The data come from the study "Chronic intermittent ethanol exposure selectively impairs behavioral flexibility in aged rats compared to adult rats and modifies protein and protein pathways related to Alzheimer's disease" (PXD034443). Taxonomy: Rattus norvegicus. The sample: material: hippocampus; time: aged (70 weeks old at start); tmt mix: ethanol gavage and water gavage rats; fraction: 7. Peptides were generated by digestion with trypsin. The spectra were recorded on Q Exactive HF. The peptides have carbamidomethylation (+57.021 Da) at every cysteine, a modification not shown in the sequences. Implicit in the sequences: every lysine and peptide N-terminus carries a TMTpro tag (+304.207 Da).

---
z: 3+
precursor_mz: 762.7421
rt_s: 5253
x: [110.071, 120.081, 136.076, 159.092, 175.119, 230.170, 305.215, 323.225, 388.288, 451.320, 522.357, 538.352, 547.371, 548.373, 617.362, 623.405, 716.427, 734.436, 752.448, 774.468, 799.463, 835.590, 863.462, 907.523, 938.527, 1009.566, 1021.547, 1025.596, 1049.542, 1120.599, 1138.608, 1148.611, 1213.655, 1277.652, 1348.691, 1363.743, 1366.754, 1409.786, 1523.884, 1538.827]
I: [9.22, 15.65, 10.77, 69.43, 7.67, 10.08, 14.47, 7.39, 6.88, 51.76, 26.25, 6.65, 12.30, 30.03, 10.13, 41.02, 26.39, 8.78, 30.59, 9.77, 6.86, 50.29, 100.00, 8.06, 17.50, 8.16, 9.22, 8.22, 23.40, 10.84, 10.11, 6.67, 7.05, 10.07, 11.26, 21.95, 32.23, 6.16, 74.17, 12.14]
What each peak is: 451.32 (y1), 522.36 (y2), 623.41 (y3), 752.45 (y4), 938.53 (y5), 1009.57 (y6), 1138.61 (y7), 716.43 (b4), 863.46 (b5), 1049.54 (b6), 1148.61 (b7), 1277.65 (b8), 1348.69 (b9), 734.44 (y4-H2O), 1120.60 (y7-H2O), 799.46 (b5-CH4SO), 1213.66 (b8-CH4SO), 1021.55 (a6), 159.09 (Imm-W), 305.22 (whole tag)
Top candidate: IPSNM[Oxidation]WVEAWETAK - 99%
Modified residues: oxidation on M5
Elemental formula: C92[13C]14H162N20[15N]4O29S
Theoretical neutral mass: 2285.2011 Da
Precursor error: +1.5 ppm
Share of listed intensity explained: 58%
Order taken from the database: I1-N4